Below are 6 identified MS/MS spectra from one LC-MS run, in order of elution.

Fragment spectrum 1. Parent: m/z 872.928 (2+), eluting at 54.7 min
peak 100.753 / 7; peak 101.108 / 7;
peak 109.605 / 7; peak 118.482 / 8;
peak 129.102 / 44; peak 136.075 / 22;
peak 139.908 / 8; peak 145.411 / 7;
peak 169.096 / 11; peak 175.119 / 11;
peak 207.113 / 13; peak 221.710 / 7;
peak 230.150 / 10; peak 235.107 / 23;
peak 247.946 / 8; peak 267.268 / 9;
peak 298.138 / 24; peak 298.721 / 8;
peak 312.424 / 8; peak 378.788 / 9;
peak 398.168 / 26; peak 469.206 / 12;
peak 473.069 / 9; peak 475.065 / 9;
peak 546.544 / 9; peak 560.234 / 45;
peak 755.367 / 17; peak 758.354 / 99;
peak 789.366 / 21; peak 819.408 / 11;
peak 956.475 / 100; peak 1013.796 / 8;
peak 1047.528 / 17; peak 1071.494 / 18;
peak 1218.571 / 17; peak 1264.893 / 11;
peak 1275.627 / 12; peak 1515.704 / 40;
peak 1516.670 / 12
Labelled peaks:
mz,ion
175.119,y1 +R
956.475,y9
1071.494,y10 +D
1218.571,y11 +F
1515.704,y14 +PAE
758.354,y14^2+
230.150,b2 +TK
789.366,b7
169.096,int(PA)
298.138,int(PAE)
560.234,int(PAEFD)
101.108,immonium K
Assignment: TKPAEFDPGAEEALNR
Confidence: 90%
Mods: none | Monoisotopic mass: 1743.8428 Da | Precursor neutral mass: 1743.841 Da

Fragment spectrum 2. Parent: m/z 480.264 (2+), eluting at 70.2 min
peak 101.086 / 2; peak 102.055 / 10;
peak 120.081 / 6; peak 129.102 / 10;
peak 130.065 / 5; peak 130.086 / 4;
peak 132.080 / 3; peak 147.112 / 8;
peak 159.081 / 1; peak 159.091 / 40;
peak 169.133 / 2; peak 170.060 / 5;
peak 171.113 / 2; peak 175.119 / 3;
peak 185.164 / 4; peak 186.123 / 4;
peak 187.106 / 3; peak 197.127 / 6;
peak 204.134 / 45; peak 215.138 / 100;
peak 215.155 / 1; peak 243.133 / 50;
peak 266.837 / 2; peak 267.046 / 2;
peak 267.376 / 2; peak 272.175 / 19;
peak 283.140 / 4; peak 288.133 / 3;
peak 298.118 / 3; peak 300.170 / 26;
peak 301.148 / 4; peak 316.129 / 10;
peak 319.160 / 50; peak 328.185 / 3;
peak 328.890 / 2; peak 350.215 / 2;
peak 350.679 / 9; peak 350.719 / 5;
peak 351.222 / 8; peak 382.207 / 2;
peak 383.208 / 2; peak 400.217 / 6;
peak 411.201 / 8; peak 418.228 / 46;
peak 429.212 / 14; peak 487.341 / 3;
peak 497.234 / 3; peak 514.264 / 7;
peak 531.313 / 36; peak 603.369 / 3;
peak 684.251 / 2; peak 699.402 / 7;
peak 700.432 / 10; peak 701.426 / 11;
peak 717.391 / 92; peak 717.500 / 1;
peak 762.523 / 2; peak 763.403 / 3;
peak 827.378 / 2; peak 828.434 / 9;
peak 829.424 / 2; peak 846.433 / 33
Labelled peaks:
mz,ion
147.112,y1 +K
204.134,y2 +G
319.160,y3 +D
418.228,y4 +V
531.313,y5 +L
717.391,y6 +W
846.433,y7 +E
243.133,b2 +IE
429.212,b3 +W
129.102,y1-18
130.086,y1-17
186.123,y2-18
187.106,y2-17
301.148,y3-18
400.217,y4-18
411.201,b3-18
215.138,a2
272.175,int(WL-28)
288.133,int(EW-28)
298.118,int(EW-18)
300.170,int(WL)
316.129,int(EW)
328.185,int(LVD)
514.264,int(WLVD)
102.055,immonium E
159.091,immonium W
Assignment: IEWLVDGK
Confidence: 99%
Mods: none | Monoisotopic mass: 958.5124 Da | Precursor neutral mass: 958.513 Da

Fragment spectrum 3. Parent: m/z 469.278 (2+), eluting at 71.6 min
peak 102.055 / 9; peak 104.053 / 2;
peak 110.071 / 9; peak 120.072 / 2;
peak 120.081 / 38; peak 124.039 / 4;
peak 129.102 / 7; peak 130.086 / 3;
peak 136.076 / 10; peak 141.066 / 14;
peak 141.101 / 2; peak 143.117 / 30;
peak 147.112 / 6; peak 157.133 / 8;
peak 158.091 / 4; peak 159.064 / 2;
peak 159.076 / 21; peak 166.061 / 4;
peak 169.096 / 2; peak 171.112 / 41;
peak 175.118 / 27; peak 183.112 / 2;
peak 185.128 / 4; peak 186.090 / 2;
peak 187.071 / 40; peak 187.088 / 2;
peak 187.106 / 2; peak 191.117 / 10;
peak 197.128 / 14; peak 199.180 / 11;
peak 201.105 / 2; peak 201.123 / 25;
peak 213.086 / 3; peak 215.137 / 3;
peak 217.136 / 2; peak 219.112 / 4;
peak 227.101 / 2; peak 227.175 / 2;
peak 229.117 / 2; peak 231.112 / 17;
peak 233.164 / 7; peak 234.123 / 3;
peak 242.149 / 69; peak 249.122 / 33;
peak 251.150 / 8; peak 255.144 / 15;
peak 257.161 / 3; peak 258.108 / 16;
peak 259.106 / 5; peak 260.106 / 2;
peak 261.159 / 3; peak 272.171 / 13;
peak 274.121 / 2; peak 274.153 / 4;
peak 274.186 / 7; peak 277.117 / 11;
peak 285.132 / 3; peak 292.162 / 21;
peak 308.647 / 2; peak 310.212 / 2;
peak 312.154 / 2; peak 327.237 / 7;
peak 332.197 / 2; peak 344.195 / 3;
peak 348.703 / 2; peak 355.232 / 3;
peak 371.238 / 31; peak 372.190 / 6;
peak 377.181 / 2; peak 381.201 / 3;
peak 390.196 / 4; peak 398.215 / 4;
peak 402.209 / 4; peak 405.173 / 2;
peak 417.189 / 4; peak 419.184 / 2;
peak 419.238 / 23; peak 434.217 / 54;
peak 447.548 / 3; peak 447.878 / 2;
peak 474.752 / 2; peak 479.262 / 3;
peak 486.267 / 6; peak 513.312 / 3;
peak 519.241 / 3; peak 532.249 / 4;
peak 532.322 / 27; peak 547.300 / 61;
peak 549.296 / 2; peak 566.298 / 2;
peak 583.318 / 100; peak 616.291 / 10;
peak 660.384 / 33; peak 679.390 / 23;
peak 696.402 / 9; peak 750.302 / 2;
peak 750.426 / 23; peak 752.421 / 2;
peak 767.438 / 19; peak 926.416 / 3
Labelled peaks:
mz,ion
175.118,y1 +R
272.171,y2 +P
371.238,y3 +V
486.267,y4 +D
583.318,y5 +P
292.162,y5^2+
696.402,y6 +L
348.703,y6^2+
767.438,y7 +A
171.112,b2 +GL
242.149,b3 +A
355.232,b4 +L
158.091,y1-17
255.144,y2-17
549.296,b6-18
143.117,a2
327.237,a4
312.154,int(PDV)
Assignment: GLALPDVPR
Confidence: 99%
Mods: none | Monoisotopic mass: 936.5393 Da | Precursor neutral mass: 936.541 Da
Likely co-fragmented peptide: GEAFIFPR/2 at m/z 468.75, with b2 187.071, b3 258.108, b4 405.173, y3 419.238, y4 532.322, y5 679.390, y6 750.426

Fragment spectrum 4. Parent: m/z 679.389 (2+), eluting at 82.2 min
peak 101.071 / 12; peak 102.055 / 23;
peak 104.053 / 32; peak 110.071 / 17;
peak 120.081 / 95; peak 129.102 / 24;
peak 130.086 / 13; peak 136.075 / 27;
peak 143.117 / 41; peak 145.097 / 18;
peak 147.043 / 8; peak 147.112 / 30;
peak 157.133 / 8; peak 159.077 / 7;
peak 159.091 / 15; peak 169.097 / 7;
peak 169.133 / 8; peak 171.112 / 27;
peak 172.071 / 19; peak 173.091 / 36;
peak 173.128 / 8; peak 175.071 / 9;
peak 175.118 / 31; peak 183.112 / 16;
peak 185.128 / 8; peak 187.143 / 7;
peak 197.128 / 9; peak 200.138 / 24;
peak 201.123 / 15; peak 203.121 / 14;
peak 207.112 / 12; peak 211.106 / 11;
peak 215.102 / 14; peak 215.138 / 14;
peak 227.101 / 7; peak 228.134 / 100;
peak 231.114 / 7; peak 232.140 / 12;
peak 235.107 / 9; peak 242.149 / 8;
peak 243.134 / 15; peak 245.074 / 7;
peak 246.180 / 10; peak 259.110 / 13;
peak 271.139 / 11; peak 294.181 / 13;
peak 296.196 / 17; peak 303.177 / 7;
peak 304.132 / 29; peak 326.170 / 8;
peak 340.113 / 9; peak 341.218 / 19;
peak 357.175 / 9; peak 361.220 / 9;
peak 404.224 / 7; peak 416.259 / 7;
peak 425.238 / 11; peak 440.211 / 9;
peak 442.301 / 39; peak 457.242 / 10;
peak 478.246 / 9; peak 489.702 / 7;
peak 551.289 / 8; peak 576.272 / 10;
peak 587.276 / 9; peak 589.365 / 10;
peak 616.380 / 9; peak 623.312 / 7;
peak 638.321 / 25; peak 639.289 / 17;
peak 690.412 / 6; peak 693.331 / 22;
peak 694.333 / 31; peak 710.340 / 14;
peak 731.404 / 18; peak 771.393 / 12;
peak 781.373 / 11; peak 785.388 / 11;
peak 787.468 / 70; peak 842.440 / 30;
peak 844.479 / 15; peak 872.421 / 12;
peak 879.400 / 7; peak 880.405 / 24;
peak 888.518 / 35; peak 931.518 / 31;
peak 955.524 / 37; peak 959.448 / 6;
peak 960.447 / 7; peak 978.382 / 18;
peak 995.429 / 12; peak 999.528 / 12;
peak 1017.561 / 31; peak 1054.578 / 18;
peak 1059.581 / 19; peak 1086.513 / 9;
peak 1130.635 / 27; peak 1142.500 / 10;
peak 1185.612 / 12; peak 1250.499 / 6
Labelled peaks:
mz,ion
147.112,y1 +K
246.180,y2 +V
442.301,y4 +PV
589.365,y5 +F
690.412,y6 +T
787.468,y7 +P
888.518,y8 +T
1017.561,y9 +E
1130.635,y10 +L
228.134,b2 +IN
341.218,b3 +L
129.102,y1-18
130.086,y1-17
211.106,b2-17
200.138,a2
296.196,int(PVV)
102.055,immonium E
120.081,immonium F
Assignment: INLETPTFPVVK
Confidence: 99%
Mods: none | Monoisotopic mass: 1356.7653 Da | Precursor neutral mass: 1356.763 Da
Likely co-fragmented peptide: GLEGASLDSLLQR/2 at m/z 679.87, with b2 171.112, y1 175.118, y2 303.177, b4 357.175, y3 416.259, y5 616.380, y6 731.404, y8 931.518, y10 1059.581

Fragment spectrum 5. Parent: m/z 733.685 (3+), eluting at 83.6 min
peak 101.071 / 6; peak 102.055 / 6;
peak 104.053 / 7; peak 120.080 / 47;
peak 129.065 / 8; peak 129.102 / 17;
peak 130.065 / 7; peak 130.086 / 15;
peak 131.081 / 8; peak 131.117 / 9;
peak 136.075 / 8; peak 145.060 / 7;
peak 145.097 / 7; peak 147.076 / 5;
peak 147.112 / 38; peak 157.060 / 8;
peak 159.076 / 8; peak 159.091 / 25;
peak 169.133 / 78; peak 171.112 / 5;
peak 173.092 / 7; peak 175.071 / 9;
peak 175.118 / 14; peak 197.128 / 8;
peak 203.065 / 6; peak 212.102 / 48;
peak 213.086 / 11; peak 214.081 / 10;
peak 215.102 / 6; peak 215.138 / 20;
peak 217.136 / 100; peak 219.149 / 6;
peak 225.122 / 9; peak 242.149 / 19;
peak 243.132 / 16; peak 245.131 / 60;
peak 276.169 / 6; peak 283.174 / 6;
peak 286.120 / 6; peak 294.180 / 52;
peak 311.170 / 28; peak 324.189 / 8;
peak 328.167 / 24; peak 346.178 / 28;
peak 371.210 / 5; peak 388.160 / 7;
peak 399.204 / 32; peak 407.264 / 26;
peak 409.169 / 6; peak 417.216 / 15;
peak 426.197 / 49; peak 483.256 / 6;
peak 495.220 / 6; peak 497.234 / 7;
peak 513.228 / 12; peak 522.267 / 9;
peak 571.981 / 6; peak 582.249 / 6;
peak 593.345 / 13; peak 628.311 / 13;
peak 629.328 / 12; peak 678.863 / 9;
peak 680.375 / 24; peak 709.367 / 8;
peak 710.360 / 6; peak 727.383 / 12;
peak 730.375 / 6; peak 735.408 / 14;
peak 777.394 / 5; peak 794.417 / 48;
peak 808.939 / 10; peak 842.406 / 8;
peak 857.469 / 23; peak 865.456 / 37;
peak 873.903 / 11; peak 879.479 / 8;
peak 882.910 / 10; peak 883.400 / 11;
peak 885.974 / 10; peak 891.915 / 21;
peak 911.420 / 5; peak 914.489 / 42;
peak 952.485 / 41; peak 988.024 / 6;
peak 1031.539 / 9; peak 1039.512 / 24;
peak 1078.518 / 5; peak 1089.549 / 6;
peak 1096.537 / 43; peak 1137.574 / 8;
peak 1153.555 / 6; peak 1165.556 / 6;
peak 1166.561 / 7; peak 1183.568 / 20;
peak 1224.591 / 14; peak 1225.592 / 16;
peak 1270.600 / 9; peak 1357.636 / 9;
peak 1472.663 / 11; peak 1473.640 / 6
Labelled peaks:
mz,ion
147.112,y1 +K
294.180,y2 +F
407.264,y3 +L
593.345,y4 +W
680.375,y5 +S
794.417,y6 +N
865.456,y7 +A
952.485,y8 +S
1039.512,y9 +S
1096.537,y10 +G
1183.568,y11 +S
1270.600,y12 +S
1357.636,y13 +S
1472.663,y14 +D
891.915,y17^2+ +PNV
245.131,b2 +LM
346.178,b3 +T
417.216,b4 +A
628.311,b6 +PN
727.383,b7 +V
842.406,b8 +D
129.102,y1-18
130.086,y1-17
276.169,y2-18
777.394,y6-17
1078.518,y10-18
1165.556,y11-18
882.910,y17-18^2+
883.400,y17-17^2+
328.167,b3-18
399.204,b4-18
709.367,b7-18
911.420,b9-18
217.136,a2
131.081,int(SA-28)
145.060,int(SG)
145.097,int(TA-28)
147.076,int(SS-28)
157.060,int(SS-18)
159.076,int(SA)
173.092,int(TA)
175.071,int(SS)
203.065,int(DS)
212.102,int(PN)
215.102,int(VD)
311.170,int(PNV)
388.160,int(NSW)
426.197,int(PNVD)
513.228,int(PNVDS)
104.053,immonium M
120.080,immonium F
159.091,immonium W
1166.561,y11-18 13C
Assignment: LMTAPNVDSSSGSSANSWLFK
Confidence: 99%
Mods: none | Monoisotopic mass: 2198.0314 Da | Precursor neutral mass: 2198.033 Da

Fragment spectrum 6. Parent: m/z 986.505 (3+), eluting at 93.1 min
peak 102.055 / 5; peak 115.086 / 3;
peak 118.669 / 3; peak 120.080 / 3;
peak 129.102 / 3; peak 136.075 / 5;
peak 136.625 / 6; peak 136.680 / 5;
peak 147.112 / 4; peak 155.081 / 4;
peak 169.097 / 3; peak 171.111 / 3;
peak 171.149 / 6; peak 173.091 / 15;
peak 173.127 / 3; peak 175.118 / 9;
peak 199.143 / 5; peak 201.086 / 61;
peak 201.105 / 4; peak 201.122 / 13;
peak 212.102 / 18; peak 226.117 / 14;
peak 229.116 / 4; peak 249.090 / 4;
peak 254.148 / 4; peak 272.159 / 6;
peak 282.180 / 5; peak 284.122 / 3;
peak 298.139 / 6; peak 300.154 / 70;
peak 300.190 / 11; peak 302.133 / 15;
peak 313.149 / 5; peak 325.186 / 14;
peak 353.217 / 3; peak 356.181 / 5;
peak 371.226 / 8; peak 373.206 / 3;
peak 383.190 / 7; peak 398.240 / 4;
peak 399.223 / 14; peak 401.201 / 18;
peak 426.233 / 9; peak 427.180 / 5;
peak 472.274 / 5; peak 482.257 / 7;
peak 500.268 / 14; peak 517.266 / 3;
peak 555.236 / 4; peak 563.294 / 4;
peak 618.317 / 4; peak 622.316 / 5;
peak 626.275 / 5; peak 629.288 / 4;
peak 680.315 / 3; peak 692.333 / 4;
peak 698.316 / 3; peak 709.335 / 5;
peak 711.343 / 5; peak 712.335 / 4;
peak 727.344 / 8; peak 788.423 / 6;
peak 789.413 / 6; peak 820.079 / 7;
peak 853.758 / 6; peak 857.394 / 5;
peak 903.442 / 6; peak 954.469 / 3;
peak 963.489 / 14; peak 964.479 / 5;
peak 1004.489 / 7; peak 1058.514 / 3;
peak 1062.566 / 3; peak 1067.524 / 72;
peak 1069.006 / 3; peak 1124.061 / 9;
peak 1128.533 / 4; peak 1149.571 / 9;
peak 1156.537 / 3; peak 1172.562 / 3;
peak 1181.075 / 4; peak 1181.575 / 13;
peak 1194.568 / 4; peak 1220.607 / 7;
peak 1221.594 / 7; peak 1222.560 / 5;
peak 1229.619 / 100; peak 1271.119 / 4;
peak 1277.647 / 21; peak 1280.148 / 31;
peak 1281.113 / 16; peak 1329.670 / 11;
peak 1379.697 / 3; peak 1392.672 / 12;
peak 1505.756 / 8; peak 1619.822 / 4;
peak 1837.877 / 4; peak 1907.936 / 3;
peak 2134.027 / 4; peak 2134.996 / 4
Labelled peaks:
mz,ion
147.112,y1 +K
563.294,y4 +EMR
692.333,y5 +E
963.489,y8 +GTL
482.257,y8^2+
1062.566,y9 +V
1149.571,y10 +S
1220.607,y11 +A
1277.647,y12 +G
1392.672,y13 +D
1505.756,y14 +L
1907.936,y18
954.469,y18^2+
2134.027,y20 +PE
1067.524,y20^2+
1124.061,y21^2+ +L
1181.075,y22^2+ +N
1229.619,y23^2+ +P
1280.148,y24^2+ +T
1329.670,y25^2+ +V
201.086,b2 +AE
300.154,b3 +V
399.223,b4 +V
500.268,b5 +T
129.102,y1-18
1058.514,y20-18^2+
1172.562,y22-17^2+
1271.119,y24-18^2+
173.091,a2
272.159,a3
371.226,a4
472.274,a5
171.149,int(VV-28)
173.127,int(VT-28)
199.143,int(VV)
201.122,int(VT)
212.102,int(PN)
229.116,int(EV)
282.180,int(VVT-18)
298.139,int(PEA)
300.190,int(VVT)
313.149,int(TPN)
325.186,int(PNL)
401.201,int(GTLE)
426.233,int(TPNL)
622.316,int(PNLPEA)
102.055,immonium E
Assignment: AEVVTPNLPEASMLLDGASVGTLEEMRK
Confidence: 99%
Mods: none | Monoisotopic mass: 2956.4886 Da | Precursor neutral mass: 2956.493 Da

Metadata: Source species: Marchantia polymorpha. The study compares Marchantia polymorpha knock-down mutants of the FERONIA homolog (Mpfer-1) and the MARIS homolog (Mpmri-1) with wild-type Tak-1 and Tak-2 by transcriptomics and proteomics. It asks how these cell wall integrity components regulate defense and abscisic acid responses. The proteins had been digested by trypsin. Instrument: Q Exactive Plus, HCD.